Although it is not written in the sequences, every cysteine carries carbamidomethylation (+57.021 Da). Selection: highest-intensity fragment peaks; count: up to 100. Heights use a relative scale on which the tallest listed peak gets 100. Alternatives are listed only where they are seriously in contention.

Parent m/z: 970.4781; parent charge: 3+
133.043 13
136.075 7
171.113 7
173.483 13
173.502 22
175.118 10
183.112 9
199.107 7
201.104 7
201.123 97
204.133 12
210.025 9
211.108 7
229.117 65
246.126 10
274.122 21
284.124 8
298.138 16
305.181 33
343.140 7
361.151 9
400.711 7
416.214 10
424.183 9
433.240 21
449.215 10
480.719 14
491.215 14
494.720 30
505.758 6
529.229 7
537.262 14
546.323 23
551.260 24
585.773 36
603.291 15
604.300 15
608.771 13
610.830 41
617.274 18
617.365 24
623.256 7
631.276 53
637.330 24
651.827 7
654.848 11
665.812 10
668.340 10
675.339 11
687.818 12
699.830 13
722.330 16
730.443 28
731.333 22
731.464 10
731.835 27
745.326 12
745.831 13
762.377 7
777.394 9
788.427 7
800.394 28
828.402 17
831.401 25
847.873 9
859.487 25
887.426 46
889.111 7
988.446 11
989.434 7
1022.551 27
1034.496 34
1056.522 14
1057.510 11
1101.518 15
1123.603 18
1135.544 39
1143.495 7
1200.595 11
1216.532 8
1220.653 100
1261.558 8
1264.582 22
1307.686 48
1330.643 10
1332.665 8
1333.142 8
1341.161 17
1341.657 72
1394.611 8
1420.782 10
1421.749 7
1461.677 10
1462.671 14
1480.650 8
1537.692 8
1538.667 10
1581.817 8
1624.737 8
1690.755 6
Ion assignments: 204.133 [y2 +GK], 305.181 [y3 +T], 433.240 [y4 +Q], 546.323 [y5 +L], 617.365 [y6 +A], 730.443 [y7 +L], 859.487 [y8 +E], 1022.551 [y9 +Y], 1123.603 [y10 +T], 1220.653 [y11 +P], 610.830 [y11^2+], 1307.686 [y12 +S], 1420.782 [y13 +L], 1341.161 [y23^2+], 229.117 [b2 +VE], 668.340 [b6], 831.401 [b7 +Y], 1056.522 [b9 +PQ], 1216.532 [b10 +C], 608.771 [b10^2+], 745.326 [b12^2+ +LC], 416.214 [y4-17], 1332.665 [y23-17^2+], 211.108 [b2-18], 201.123 [a2], 284.124 [internal PAD], 298.138 [internal EPA], 343.140 [internal CLS-18], 361.151 [internal CLS], 491.215 [internal PTYE], 603.291 [internal PADRY], 604.300 [internal PTYEL], 675.339 [internal PTYELA], 133.043 [Imm-C(cam)], 136.075 [Imm-Y], 745.831 [b12^2+ M+1]
Plausible peptides:
#1 VEPADRYPQCLCLSPTYELALQTGK 0.99
Monoisotopic mass: 2908.4099 Da
Mass error: +0.9 ppm
Explained intensity: 46%
Cleavages seen: 17 of 24
From protein: ATP-dependent RNA helicase DDX19A (Ddx19a, Q61655)
Order taken from the database: V1-E2, P3-R6, P8-Q9, L11-C12, G24-K25
Probably co-isolated: EVSSGSEETFSYSDFLR (2+), giving 175.118 [y1], 637.330 [y5], 800.394 [y6], 887.426 [y7], 1034.496 [y8], 1135.544 [y9], 1264.582 [y10], 1480.650 [y12]

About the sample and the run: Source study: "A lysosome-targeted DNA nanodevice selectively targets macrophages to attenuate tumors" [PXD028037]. Sample from Mus musculus. Peptides were produced with trypsin as the protease. Instrument used: Orbitrap Fusion Lumos. Fragmentation used: HCD.